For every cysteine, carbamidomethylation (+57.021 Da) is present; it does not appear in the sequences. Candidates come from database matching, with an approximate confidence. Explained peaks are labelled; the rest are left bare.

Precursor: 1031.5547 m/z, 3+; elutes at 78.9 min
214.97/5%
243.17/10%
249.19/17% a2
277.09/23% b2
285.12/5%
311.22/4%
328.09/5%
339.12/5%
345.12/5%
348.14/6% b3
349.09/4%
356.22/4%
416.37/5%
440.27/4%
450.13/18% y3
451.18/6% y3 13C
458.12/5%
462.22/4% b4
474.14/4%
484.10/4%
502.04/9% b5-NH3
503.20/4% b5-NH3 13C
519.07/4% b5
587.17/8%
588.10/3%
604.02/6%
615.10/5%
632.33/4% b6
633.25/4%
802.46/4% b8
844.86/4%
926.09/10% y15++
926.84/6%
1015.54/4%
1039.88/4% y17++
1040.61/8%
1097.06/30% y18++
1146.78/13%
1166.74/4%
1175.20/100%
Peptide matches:
* FEANGIIGVLLDYSREPVLTNIIDQFR (prob. 0.90)
PTMs: none
Chemical formula: C141H222N36O42
Mass error: +2.6 ppm
Cleavages seen: 10 of 26
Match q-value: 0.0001
Source protein: Uncharacterized protein YddK (yddK, P96648)
Species: Bacillus subtilis
Measured neutral mass: 3091.642 Da

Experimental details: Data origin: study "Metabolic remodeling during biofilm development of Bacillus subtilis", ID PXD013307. This sample is of Bacillus subtilis subsp. subtilis NCIB 3610 = ATCC 6051 = DSM 10 origin. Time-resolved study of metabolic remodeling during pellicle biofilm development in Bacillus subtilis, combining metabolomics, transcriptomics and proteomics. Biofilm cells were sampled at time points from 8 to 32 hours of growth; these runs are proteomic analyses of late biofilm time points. Experimental condition: strain: NCIB 3610; material: pellicle biofilm cells; time: 28 h. Protease used: trypsin. Method used for fragmentation: HCD. The fragment scans are low resolution (about ±0.5 m/z).